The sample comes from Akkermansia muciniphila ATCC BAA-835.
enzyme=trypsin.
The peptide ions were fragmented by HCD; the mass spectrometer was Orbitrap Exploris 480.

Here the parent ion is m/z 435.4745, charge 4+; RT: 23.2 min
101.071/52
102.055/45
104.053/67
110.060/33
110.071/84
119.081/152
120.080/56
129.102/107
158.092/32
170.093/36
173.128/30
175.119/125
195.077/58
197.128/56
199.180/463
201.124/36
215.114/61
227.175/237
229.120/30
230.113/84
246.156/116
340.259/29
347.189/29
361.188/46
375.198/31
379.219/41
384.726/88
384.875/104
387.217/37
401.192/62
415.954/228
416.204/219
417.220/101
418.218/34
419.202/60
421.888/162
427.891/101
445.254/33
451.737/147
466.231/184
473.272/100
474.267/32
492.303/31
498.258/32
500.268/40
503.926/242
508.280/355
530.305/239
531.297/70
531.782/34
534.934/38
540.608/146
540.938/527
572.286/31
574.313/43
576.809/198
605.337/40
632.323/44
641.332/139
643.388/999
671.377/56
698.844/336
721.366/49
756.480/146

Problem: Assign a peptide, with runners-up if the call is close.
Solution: TQLDEHLERLEEAR (confidence 99%)

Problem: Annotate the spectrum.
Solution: 101.07 -> Imm-Q, 102.06 -> Imm-E, 110.07 -> Imm-H, 158.09 -> y1-NH3+, 175.12 -> y1+, 230.11 -> b2+, 246.16 -> y2+, 375.20 -> y3+, 384.88 -> y9+++, 387.22 -> y6++, 427.89 -> y10+++, 451.74 -> y7++, 466.23 -> y11+++, 503.93 -> y12+++, 508.28 -> y8++, 576.81 -> y9++, 632.32 -> y10-H2O++, 641.33 -> y10++, 698.84 -> y11++

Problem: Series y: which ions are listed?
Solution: y1, y2, y3, y6, y7, y8, y9, y10, y11 and y12.

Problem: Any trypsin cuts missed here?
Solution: Cleavage did not occur after R9; the total is 1.

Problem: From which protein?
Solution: Threonine--tRNA ligase (thrS, B2UMJ4), residues 187 to 200.